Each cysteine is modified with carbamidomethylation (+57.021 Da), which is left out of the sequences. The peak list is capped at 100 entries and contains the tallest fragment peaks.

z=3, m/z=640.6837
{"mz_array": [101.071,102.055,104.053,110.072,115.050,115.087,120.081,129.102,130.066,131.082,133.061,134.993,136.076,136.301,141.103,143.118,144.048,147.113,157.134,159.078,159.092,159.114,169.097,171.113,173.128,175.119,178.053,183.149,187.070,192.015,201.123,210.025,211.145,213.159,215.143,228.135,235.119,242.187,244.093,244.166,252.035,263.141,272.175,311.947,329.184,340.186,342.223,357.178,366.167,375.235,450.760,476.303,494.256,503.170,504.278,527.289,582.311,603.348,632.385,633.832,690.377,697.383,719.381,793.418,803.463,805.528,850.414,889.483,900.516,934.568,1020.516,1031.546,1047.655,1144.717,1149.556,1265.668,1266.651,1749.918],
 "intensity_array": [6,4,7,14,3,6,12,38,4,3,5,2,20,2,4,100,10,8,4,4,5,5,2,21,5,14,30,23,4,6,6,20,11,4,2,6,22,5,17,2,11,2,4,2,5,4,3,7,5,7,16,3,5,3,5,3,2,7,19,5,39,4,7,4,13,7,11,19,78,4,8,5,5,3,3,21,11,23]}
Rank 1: GLGGELKPHMPLSVEVTR
Assignment confidence: 99%
PTMs: none
Neutral mass: 1919.029 Da
Order not shown by the fragments: G1-L2, G4-L6, P8-H9, V16-T17
Assignments:
102.055: E immonium
104.053: M immonium
110.072: H immonium
115.050: int(GG)
143.118: a2
159.078: int(GE-CO)
171.113: b2
173.128: int(LS-CO)
175.119: y1
183.149: int(PL-CO)
187.070: int(GE)
201.123: int(LS)
211.145: int(PL)
228.135: b3
235.119: int(PH)
242.187: int(LK)
244.093: int(GGE)
357.178: int(LGGE)
375.235: y3
450.760: y8++
494.256: int(KPHM)
504.278: y4
527.289: b6
603.348: y5
690.377: y6
697.383: y12++
803.463: y7
889.483: b9
900.516: y8
1020.516: b10
1031.546: y9
1265.668: y11
1749.918: y16

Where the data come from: The enzyme used for digestion was trypsin. Recorded on Orbitrap Fusion. Multiply charged fragments may be listed at their singly charged m/z, since the data were charge-deconvoluted.